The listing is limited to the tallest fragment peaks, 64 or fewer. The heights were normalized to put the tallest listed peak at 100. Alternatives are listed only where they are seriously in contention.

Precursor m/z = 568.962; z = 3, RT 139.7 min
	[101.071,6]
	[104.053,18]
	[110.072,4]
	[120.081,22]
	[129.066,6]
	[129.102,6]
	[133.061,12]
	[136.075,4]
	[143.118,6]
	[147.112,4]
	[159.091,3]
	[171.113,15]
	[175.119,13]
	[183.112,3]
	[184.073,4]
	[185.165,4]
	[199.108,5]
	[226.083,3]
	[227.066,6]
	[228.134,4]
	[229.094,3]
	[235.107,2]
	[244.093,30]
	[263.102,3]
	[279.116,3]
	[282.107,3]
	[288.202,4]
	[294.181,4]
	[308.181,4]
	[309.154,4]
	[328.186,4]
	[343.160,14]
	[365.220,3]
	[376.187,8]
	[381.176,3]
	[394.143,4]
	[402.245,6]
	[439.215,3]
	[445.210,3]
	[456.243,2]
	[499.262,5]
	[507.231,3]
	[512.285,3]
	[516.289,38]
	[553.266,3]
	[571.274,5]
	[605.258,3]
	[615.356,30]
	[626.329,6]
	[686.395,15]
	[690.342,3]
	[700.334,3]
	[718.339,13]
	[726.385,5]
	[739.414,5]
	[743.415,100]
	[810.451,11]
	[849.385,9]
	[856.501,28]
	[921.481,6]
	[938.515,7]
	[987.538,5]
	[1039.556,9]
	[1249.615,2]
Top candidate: DQVLDFMLGAVNNIR (0.99)
Monoisotopic mass: 1703.8665 Da | Intensity explained: 78% | Bonds covered: 13 of 14 | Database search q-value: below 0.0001 | Protein match: Polypeptide N-acetylgalactosaminyltransferase 6 (Galnt6, Q8C7U7) | Residues: 51-65 | Protein's organism: Mus musculus | Precursor neutral mass: 1703.864 Da
Fragment matches: 175.12 -> y1; 288.20 -> y2; 402.25 -> y3; 516.29 -> y4; 615.36 -> y5; 308.18 -> y5 2+; 686.40 -> y6; 743.42 -> y7; 856.50 -> y8; 987.54 -> y9; 244.09 -> b2; 343.16 -> b3; 456.24 -> b4; 571.27 -> b5; 718.34 -> b6; 849.39 -> b7; 499.26 -> y4-NH3; 726.39 -> y7-NH3; 226.08 -> b2-H2O; 227.07 -> b2-NH3; 439.22 -> b4-NH3; 553.27 -> b5-H2O; 700.33 -> b6-H2O; 690.34 -> a6; 129.07 -> int GA; 143.12 -> int LG-CO; 171.11 -> int LG; 228.13 -> int QV; 229.09 -> int NN; 235.11 -> int DF-CO; 263.10 -> int DF; 279.12 -> int FM; 328.19 -> int VLD; 376.19 -> int LDF; 394.14 -> int DFM; 101.07 -> immonium Q; 104.05 -> immonium M; 120.08 -> immonium F

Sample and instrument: The sample under study is from Mus musculus. For digestion, trypsin was used.